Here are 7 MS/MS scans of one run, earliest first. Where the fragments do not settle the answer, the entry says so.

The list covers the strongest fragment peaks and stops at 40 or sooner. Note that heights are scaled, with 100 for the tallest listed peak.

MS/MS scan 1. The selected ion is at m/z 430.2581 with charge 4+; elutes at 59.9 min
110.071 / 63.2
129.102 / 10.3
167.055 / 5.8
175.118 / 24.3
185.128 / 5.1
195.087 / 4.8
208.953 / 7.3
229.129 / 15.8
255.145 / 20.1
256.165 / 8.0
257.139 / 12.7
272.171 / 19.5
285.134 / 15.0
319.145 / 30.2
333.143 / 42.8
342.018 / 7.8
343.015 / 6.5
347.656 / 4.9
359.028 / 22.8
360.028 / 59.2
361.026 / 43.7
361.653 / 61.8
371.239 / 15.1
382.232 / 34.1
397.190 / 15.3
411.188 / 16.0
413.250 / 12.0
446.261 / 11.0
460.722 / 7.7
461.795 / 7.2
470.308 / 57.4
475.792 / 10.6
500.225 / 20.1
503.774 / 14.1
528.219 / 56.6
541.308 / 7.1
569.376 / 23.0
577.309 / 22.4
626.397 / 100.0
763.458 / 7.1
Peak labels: none made
Suggested sequence: unassigned

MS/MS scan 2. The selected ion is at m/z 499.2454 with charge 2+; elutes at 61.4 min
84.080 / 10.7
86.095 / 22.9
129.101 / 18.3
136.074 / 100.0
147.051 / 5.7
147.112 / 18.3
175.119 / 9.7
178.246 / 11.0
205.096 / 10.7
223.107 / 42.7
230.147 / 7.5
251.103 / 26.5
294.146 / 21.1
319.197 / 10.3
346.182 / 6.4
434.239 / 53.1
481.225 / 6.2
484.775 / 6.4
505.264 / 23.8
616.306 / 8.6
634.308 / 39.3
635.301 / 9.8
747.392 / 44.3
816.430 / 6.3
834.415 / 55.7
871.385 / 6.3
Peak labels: Imm-K-NH3 (84.080); Imm-L/I (86.095); y1-H2O (129.101); Imm-Y (136.074); y1 (147.112); a2 (223.107); y2-H2O (230.147); b2 (251.103); y3 (319.197); b3-H2O (346.182); y5 (505.264); y6-H2O (616.306); y6 (634.308); y7 (747.392); y8 (834.415)
Suggested sequence: YSLEADATK, 0.99
Error: -0.1 ppm
Share of listed intensity explained: 75%

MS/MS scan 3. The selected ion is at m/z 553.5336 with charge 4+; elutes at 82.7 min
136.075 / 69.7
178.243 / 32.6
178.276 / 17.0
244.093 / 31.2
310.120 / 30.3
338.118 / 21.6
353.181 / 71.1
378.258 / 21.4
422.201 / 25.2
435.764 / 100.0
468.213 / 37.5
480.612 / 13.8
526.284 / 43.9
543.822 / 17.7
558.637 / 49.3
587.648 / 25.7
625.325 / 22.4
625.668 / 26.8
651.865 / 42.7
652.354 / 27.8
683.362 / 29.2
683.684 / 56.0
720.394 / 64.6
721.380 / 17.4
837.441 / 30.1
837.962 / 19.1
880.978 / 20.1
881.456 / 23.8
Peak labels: Imm-Y (136.075); a2 (310.120); b2 (338.118); y7²⁺ (435.764); y13³⁺ (526.284); y14³⁺ (558.637); y15³⁺ (587.648); y11²⁺ (651.865); y17³⁺ (683.362); y12²⁺ (720.394)
Suggested sequence: YC[+71.0371]ISPHHGFLDDRLPLTR, 0.90

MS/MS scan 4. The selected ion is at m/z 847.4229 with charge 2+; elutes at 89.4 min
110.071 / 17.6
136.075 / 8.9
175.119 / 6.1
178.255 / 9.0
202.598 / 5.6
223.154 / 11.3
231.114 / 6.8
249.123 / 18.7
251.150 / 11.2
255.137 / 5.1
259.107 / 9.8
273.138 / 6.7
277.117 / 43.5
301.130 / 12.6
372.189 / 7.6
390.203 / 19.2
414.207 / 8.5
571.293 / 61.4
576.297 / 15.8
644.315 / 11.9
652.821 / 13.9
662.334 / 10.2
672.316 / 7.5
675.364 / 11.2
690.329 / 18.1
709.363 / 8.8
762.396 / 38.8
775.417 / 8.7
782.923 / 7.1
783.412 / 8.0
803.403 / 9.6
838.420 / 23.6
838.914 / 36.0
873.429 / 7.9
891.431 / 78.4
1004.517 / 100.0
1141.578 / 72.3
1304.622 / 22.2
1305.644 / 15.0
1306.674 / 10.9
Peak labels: Imm-H (110.071); Imm-Y (136.075); y1 (175.119); int(HL-CO) (223.154); a2 (249.123); int(HL) (251.150); b2-H2O (259.107); b2 (277.117); int(YH) (301.130); b3-H2O (372.189); b3 (390.203); y9²⁺ (571.293); y4 (576.297); y10-NH3²⁺ (644.315); y10²⁺ (652.821); a5 (662.334); b5-H2O (672.316); y5 (675.364); b5 (690.329); y11²⁺ (709.363); y6 (762.396); a6 (775.417); b6 (803.403); p-H2O²⁺ (838.420); p-NH3²⁺ (838.914); y7-H2O (873.429); y7 (891.431); y8 (1004.517); y9 (1141.578); y10 (1304.622)
Suggested sequence: EFLYHLESVC[+71.0371]NIR, 0.90

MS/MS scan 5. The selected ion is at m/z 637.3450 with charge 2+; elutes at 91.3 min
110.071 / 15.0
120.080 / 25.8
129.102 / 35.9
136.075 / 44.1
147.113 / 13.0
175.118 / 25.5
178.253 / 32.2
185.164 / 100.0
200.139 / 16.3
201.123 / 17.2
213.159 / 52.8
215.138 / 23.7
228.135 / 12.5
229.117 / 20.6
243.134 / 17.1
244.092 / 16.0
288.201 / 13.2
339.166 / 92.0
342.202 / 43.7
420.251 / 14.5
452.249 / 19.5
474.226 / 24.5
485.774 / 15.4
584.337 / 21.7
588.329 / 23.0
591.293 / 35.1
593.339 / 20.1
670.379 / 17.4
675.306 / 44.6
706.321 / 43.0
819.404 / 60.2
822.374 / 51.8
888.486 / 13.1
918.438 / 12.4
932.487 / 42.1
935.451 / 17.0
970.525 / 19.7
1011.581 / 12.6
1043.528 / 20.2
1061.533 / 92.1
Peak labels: y1 (175.118); a2 (185.164); int(VE-CO) (201.123); b2 (213.159); int(EI-CO) (215.138); int(VE) (229.117); int(EI) (243.134); y2 (288.201); b3 (342.202); y4 (591.293); y5 (706.321); y6 (819.404); y7 (932.487); y8-H2O (1043.528); y8 (1061.533)
Suggested sequence: LVEILDC[+71.0371]EIR, 0.90

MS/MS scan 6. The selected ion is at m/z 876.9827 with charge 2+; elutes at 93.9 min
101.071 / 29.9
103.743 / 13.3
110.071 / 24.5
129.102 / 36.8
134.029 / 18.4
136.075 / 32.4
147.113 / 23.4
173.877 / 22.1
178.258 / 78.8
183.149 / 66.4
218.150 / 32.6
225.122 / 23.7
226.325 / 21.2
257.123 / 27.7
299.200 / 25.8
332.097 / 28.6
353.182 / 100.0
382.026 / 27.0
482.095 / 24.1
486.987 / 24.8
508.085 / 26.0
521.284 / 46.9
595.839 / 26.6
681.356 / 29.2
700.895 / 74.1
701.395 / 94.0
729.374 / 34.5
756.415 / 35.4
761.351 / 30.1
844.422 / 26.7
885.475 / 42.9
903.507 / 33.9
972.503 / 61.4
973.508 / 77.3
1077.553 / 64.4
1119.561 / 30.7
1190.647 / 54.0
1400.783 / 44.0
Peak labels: Imm-Q (101.071); y1-H2O (129.102); y1 (147.113); y2 (218.150); b2 (225.122); b3 (353.182); y12²⁺ (700.895); y12²⁺ iso1 (701.395); y13-NH3²⁺ (756.415); y8 (903.507); y9 (1077.553); y10 (1190.647); y12 (1400.783)
Suggested sequence: [-17.0265]-QLQPILC[+71.0371]SKEELVAK, 0.90

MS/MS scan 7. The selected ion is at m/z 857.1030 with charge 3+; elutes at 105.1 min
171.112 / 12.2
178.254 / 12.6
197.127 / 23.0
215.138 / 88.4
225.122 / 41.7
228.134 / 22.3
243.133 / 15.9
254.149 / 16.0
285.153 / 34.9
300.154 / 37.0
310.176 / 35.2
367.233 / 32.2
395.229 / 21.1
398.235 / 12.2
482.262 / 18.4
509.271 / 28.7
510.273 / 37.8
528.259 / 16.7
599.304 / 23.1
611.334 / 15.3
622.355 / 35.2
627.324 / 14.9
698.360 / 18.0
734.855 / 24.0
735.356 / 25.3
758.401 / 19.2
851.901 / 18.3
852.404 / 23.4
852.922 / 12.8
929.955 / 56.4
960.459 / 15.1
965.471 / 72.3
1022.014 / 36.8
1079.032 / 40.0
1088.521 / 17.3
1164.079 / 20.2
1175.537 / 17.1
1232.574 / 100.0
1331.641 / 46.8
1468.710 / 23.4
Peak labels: int(LG) (171.112); a2 (215.138); b2-H2O (225.122); int(LN) (228.134); b2 (243.133); int(GLN) (285.153); b3 (300.154); y2 (310.176); b4-H2O (395.229); int(LGLN) (398.235); b5-H2O (509.271); y5 (611.334); b6-H2O (622.355); y14²⁺ (734.855); y14²⁺ iso1 (735.356); y6 (758.401); y16²⁺ (851.901); y16²⁺ iso1 (852.404); y18²⁺ (929.955); y8 (960.459); y19²⁺ (965.471); y20²⁺ (1022.014); y21²⁺ (1079.032); y10 (1088.521); y23²⁺ (1164.079); y11 (1175.537); y12 (1232.574); y13 (1331.641); y14 (1468.710)
Suggested sequence: ELGLNLAGVSFHVGSGASDFTSLYK, 0.99
Error: +0.4 ppm
Share of listed intensity explained: 81%

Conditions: Yeast (Saccharomyces cerevisiae) strains expressing HA-tagged Tom40 or a Tom40-18 variant were compared with a pdr5-deletion strain carrying the empty p426-ADH vector, four replicates each. The design likely probes proteins associated with the mitochondrial outer membrane translocase Tom40. Experimental condition: organism: Saccharomyces cerevisiae. Digestion: trypsin. Fragmentation | HCD.